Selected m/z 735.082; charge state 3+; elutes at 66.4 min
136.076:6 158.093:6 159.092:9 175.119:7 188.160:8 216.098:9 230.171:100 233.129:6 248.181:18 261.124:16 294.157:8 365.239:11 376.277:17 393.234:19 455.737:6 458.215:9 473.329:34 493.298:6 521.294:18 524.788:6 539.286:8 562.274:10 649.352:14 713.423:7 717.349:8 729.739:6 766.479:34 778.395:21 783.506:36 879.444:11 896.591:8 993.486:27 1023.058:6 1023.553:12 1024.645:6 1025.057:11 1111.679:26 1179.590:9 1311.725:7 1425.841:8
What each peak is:
- 230.171: cleaved tag
- 783.506: y5
- 766.479: y5-17
- 473.329: y2
- 993.486: b6
- 1111.679: y8
- 778.395: b4
- 393.234: b1
- 521.294: b2
- 376.277: y1
- 649.352: b3
- 365.239: a1
- 879.444: b5
- 216.098: int. TN
- 1179.590: b8
- 896.591: y6
- 1425.841: y11
- 713.423: y11^2
- 493.298: a2
- 1024.645: y7
- 136.076: imm Y
Likeliest peptide: [TMT6plex]-YQQETNVSQLPGRPK[TMT6plex]
How sure: 99%
Other candidates: nothing close
Modifications: a TMT 6/10/11-plex tag on the N-terminus and a TMT 6/10/11-plex tag on K15
Elemental formula: C91[13C]8H161N25[15N]2O29
Intensity explained: 71%
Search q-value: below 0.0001
Taxon: Mus musculus
Precursor neutral mass: 2202.224 Da

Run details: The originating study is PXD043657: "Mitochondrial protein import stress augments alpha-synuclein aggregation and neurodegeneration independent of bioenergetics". Biological source: Mus musculus. Recorded for this sample: material: spinal cord, Triton X-100 insoluble fraction; extract: 0.5% Triton X-100 insoluble fraction. Proteolysis: trypsin. Recorded on Orbitrap Fusion Lumos.